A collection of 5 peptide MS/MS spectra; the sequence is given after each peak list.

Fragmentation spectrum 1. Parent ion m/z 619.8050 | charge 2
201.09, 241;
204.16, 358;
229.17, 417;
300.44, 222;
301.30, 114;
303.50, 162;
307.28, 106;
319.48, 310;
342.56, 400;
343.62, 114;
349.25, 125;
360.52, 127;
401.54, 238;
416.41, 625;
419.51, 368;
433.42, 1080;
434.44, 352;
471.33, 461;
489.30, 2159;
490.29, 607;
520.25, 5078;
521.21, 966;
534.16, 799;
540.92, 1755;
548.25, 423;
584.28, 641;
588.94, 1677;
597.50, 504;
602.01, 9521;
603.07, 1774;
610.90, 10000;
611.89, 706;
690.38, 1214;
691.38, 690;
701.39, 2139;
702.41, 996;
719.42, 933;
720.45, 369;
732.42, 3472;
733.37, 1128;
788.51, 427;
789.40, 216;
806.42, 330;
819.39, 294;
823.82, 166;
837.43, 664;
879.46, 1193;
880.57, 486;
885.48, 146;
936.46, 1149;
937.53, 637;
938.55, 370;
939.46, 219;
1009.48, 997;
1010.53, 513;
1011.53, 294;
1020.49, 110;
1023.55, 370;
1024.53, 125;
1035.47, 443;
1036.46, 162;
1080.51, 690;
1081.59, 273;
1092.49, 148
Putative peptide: GTGSGFIVSNDGK
Confidence: very strong, 99%
Other contenders: nothing close
Mods: none
Error: +1.3 ppm
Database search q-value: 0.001
Source protein: Putative serine protease HtrA (htrA, P73354)
Measured neutral mass: 1237.595 Da
Fragment assignments:
201.09, 241 = ?;
204.16, 358 = y2;
229.17, 417 = ?;
300.44, 222 = ?;
301.30, 114 = ?;
303.50, 162 = ?;
307.28, 106 = ?;
319.48, 310 = ?;
342.56, 400 = ?;
343.62, 114 = ?;
349.25, 125 = ?;
360.52, 127 = ?;
401.54, 238 = ?;
416.41, 625 = ?;
419.51, 368 = ?;
433.42, 1080 = ?;
434.44, 352 = ?;
471.33, 461 = ?;
489.30, 2159 = b6-H2O;
490.29, 607 = b6-H2O iso1;
520.25, 5078 = y5;
521.21, 966 = y5 iso1;
534.16, 799 = ?;
540.92, 1755 = y11++;
548.25, 423 = ?;
584.28, 641 = ?;
588.94, 1677 = ?;
597.50, 504 = ?;
602.01, 9521 = ?;
603.07, 1774 = ?;
610.90, 10000 = precursor-H2O++;
611.89, 706 = ?;
690.38, 1214 = ?;
691.38, 690 = ?;
701.39, 2139 = b8-H2O;
702.41, 996 = b8-H2O iso1;
719.42, 933 = b8;
720.45, 369 = b8 iso1;
732.42, 3472 = y7;
733.37, 1128 = y7 iso1;
788.51, 427 = b9-H2O;
789.40, 216 = b9-H2O iso1;
806.42, 330 = b9;
819.39, 294 = ?;
823.82, 166 = ?;
837.43, 664 = ?;
879.46, 1193 = y8;
880.57, 486 = y8 iso1;
885.48, 146 = ?;
936.46, 1149 = y9;
937.53, 637 = y9 iso1;
938.55, 370 = ?;
939.46, 219 = ?;
1009.48, 997 = ?;
1010.53, 513 = ?;
1011.53, 294 = ?;
1020.49, 110 = ?;
1023.55, 370 = y10;
1024.53, 125 = y10 iso1;
1035.47, 443 = b11;
1036.46, 162 = b11 iso1;
1080.51, 690 = y11;
1081.59, 273 = y11 iso1;
1092.49, 148 = b12

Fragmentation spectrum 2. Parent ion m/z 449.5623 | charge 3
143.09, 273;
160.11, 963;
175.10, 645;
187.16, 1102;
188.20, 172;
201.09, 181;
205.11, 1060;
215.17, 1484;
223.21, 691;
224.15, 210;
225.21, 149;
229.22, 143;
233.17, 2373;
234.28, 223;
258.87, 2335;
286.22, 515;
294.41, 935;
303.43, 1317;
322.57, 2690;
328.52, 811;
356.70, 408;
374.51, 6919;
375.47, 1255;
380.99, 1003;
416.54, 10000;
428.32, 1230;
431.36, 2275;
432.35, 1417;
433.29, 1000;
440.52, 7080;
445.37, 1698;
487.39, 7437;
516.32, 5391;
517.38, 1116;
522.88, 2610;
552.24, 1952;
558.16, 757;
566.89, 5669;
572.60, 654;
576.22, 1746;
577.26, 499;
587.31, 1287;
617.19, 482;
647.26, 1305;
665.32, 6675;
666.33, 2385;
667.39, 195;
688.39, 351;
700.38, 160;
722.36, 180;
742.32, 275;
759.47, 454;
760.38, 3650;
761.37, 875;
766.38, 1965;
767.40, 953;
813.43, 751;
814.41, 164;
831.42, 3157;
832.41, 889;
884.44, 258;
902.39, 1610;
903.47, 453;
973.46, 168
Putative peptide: TLMDADLAAAAQR
Confidence: very strong, 98%
Other contenders: nothing close
Mods: none
Error: -0.7 ppm
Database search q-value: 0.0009
Source protein: ABC transporter (sll0759, Q55619)
Measured neutral mass: 1345.665 Da
Fragment assignments:
143.09, 273 = ?;
160.11, 963 = ?;
175.10, 645 = y1;
187.16, 1102 = a2;
188.20, 172 = ?;
201.09, 181 = ?;
205.11, 1060 = ?;
215.17, 1484 = b2;
223.21, 691 = y4++;
224.15, 210 = ?;
225.21, 149 = ?;
229.22, 143 = ?;
233.17, 2373 = ?;
234.28, 223 = ?;
258.87, 2335 = y5++;
286.22, 515 = y2-NH3;
294.41, 935 = y6++;
303.43, 1317 = ?;
322.57, 2690 = ?;
328.52, 811 = ?;
356.70, 408 = ?;
374.51, 6919 = ?;
375.47, 1255 = ?;
380.99, 1003 = b7++;
416.54, 10000 = b8++;
428.32, 1230 = y4-NH3;
431.36, 2275 = ?;
432.35, 1417 = ?;
433.29, 1000 = ?;
440.52, 7080 = ?;
445.37, 1698 = y4;
487.39, 7437 = b10++;
516.32, 5391 = y5;
517.38, 1116 = y5 iso1;
522.88, 2610 = b11++;
552.24, 1952 = ?;
558.16, 757 = ?;
566.89, 5669 = y11++;
572.60, 654 = ?;
576.22, 1746 = ?;
577.26, 499 = ?;
587.31, 1287 = y6;
617.19, 482 = ?;
647.26, 1305 = b6;
665.32, 6675 = ?;
666.33, 2385 = ?;
667.39, 195 = ?;
688.39, 351 = ?;
700.38, 160 = y7;
722.36, 180 = ?;
742.32, 275 = b7-H2O;
759.47, 454 = ?;
760.38, 3650 = b7;
761.37, 875 = b7 iso1;
766.38, 1965 = ?;
767.40, 953 = ?;
813.43, 751 = b8-H2O;
814.41, 164 = b8-H2O iso1;
831.42, 3157 = b8;
832.41, 889 = b8 iso1;
884.44, 258 = b9-H2O;
902.39, 1610 = b9;
903.47, 453 = b9 iso1;
973.46, 168 = b10

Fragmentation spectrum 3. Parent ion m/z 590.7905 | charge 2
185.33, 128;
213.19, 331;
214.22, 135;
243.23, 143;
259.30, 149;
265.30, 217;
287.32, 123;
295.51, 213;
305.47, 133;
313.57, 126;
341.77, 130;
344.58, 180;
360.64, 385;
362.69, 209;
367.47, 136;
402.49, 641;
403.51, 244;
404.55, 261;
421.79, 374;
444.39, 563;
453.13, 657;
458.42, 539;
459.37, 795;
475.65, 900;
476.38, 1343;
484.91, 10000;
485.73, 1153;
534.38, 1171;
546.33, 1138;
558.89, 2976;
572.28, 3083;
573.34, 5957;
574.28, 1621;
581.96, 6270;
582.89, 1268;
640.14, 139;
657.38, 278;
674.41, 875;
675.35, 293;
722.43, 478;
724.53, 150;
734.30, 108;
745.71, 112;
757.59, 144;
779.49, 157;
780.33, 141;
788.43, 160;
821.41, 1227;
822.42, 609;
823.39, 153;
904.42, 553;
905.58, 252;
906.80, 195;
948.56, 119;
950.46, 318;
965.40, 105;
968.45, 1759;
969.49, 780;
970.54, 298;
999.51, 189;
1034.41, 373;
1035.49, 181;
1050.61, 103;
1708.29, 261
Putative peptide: LVM[+15.9949]M[+15.9949]TNGPSAK
Confidence: very strong, 99%
Other contenders: nothing close
Mods: oxidation on M3 and oxidation on M4
Error: +3.1 ppm
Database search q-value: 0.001
Source protein: Nitrate transport protein NrtD (nrtD, P73449)
Measured neutral mass: 1179.566 Da
Fragment assignments:
185.33, 128 = ?;
213.19, 331 = b2;
214.22, 135 = ?;
243.23, 143 = ?;
259.30, 149 = ?;
265.30, 217 = ?;
287.32, 123 = ?;
295.51, 213 = ?;
305.47, 133 = ?;
313.57, 126 = ?;
341.77, 130 = ?;
344.58, 180 = ?;
360.64, 385 = ?;
362.69, 209 = ?;
367.47, 136 = ?;
402.49, 641 = ?;
403.51, 244 = ?;
404.55, 261 = ?;
421.79, 374 = ?;
444.39, 563 = ?;
453.13, 657 = ?;
458.42, 539 = ?;
459.37, 795 = y5;
475.65, 900 = y9-H2O++;
476.38, 1343 = ?;
484.91, 10000 = y9++;
485.73, 1153 = ?;
534.38, 1171 = y10++;
546.33, 1138 = ?;
558.89, 2976 = ?;
572.28, 3083 = ?;
573.34, 5957 = y6;
574.28, 1621 = y6 iso1;
581.96, 6270 = precursor-H2O++;
582.89, 1268 = ?;
640.14, 139 = ?;
657.38, 278 = y7-NH3;
674.41, 875 = y7;
675.35, 293 = y7 iso1;
722.43, 478 = b6;
724.53, 150 = ?;
734.30, 108 = ?;
745.71, 112 = ?;
757.59, 144 = ?;
779.49, 157 = b7;
780.33, 141 = ?;
788.43, 160 = ?;
821.41, 1227 = y8;
822.42, 609 = y8 iso1;
823.39, 153 = ?;
904.42, 553 = ?;
905.58, 252 = ?;
906.80, 195 = ?;
948.56, 119 = ?;
950.46, 318 = y9-H2O;
965.40, 105 = ?;
968.45, 1759 = y9;
969.49, 780 = y9 iso1;
970.54, 298 = ?;
999.51, 189 = ?;
1034.41, 373 = b10;
1035.49, 181 = b10 iso1;
1050.61, 103 = ?;
1708.29, 261 = ?

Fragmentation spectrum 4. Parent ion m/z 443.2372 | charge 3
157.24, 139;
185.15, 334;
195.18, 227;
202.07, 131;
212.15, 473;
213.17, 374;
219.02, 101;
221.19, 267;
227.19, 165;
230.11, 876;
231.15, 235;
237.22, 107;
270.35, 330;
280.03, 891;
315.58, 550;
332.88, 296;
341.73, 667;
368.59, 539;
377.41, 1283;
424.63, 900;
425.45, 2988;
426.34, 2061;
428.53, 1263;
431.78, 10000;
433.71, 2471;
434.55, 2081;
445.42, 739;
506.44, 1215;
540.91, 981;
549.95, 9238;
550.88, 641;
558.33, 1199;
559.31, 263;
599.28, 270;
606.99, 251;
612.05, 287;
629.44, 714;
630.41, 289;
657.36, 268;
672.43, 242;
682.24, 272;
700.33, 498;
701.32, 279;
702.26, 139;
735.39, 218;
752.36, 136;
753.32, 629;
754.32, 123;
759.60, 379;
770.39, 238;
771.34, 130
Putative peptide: DNSRPEAIANLK
Confidence: very strong, 99%
Other contenders: nothing close
Mods: none
Error: +0.4 ppm
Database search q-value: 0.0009
Source protein: Trigger factor (tig, Q55511)
Measured neutral mass: 1326.690 Da
Fragment assignments:
157.24, 139 = ?;
185.15, 334 = ?;
195.18, 227 = ?;
202.07, 131 = ?;
212.15, 473 = b2-H2O;
213.17, 374 = ?;
219.02, 101 = ?;
221.19, 267 = ?;
227.19, 165 = ?;
230.11, 876 = b2;
231.15, 235 = ?;
237.22, 107 = ?;
270.35, 330 = ?;
280.03, 891 = y5++;
315.58, 550 = ?;
332.88, 296 = ?;
341.73, 667 = ?;
368.59, 539 = ?;
377.41, 1283 = ?;
424.63, 900 = ?;
425.45, 2988 = ?;
426.34, 2061 = ?;
428.53, 1263 = y8++;
431.78, 10000 = ?;
433.71, 2471 = ?;
434.55, 2081 = ?;
445.42, 739 = y4;
506.44, 1215 = y9++;
540.91, 981 = y10-H2O++;
549.95, 9238 = y10++;
550.88, 641 = ?;
558.33, 1199 = y5;
559.31, 263 = y5 iso1;
599.28, 270 = ?;
606.99, 251 = y11++;
612.05, 287 = ?;
629.44, 714 = y6;
630.41, 289 = y6 iso1;
657.36, 268 = ?;
672.43, 242 = ?;
682.24, 272 = ?;
700.33, 498 = ?;
701.32, 279 = ?;
702.26, 139 = ?;
735.39, 218 = ?;
752.36, 136 = ?;
753.32, 629 = ?;
754.32, 123 = ?;
759.60, 379 = ?;
770.39, 238 = b7;
771.34, 130 = b7 iso1

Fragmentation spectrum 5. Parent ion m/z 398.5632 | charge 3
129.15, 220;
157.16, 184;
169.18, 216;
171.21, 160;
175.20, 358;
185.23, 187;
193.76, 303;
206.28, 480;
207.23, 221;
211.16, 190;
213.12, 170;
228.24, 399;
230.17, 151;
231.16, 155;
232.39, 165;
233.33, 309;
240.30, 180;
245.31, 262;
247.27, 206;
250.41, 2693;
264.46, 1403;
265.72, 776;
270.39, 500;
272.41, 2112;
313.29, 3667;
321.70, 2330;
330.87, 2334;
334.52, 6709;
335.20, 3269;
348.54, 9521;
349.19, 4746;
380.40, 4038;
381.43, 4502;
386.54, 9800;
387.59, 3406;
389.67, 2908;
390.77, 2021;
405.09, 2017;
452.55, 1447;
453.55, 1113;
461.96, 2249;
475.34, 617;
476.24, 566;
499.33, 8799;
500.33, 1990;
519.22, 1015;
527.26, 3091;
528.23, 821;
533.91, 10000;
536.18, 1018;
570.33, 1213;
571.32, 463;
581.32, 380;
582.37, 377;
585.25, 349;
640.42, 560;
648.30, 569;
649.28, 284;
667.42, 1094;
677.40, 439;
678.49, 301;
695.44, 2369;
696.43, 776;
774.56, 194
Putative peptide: LRQEPALNPR
Confidence: very strong, 99%
Other contenders: nothing close
Mods: none
Error: +0.1 ppm
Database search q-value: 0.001
Source protein: Cation or drug efflux system protein (slr0369, Q55584)
Measured neutral mass: 1192.668 Da
Fragment assignments:
129.15, 220 = ?;
157.16, 184 = ?;
169.18, 216 = ?;
171.21, 160 = ?;
175.20, 358 = y1;
185.23, 187 = ?;
193.76, 303 = y3++;
206.28, 480 = ?;
207.23, 221 = ?;
211.16, 190 = ?;
213.12, 170 = ?;
228.24, 399 = ?;
230.17, 151 = ?;
231.16, 155 = ?;
232.39, 165 = ?;
233.33, 309 = ?;
240.30, 180 = ?;
245.31, 262 = ?;
247.27, 206 = ?;
250.41, 2693 = y4++;
264.46, 1403 = b4++;
265.72, 776 = ?;
270.39, 500 = b2;
272.41, 2112 = y2;
313.29, 3667 = ?;
321.70, 2330 = ?;
330.87, 2334 = ?;
334.52, 6709 = y6++;
335.20, 3269 = ?;
348.54, 9521 = b6++;
349.19, 4746 = ?;
380.40, 4038 = ?;
381.43, 4502 = ?;
386.54, 9800 = y3;
387.59, 3406 = y3 iso1;
389.67, 2908 = ?;
390.77, 2021 = ?;
405.09, 2017 = b7++;
452.55, 1447 = ?;
453.55, 1113 = ?;
461.96, 2249 = b8++;
475.34, 617 = ?;
476.24, 566 = ?;
499.33, 8799 = y4;
500.33, 1990 = y4 iso1;
519.22, 1015 = ?;
527.26, 3091 = b4;
528.23, 821 = b4 iso1;
533.91, 10000 = ?;
536.18, 1018 = ?;
570.33, 1213 = y5;
571.32, 463 = y5 iso1;
581.32, 380 = ?;
582.37, 377 = ?;
585.25, 349 = ?;
640.42, 560 = ?;
648.30, 569 = ?;
649.28, 284 = ?;
667.42, 1094 = y6;
677.40, 439 = b6-H2O;
678.49, 301 = ?;
695.44, 2369 = b6;
696.43, 776 = b6 iso1;
774.56, 194 = ?

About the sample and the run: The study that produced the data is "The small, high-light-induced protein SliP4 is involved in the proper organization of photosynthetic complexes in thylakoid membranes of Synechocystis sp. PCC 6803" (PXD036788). Origin (species): Synechocystis sp. PCC 6803. Proteins were subjected to digestion with trypsin. The instrument in this experiment was LTQ Orbitrap Velos. Fragment masses are of low resolution, good to about 0.5 m/z.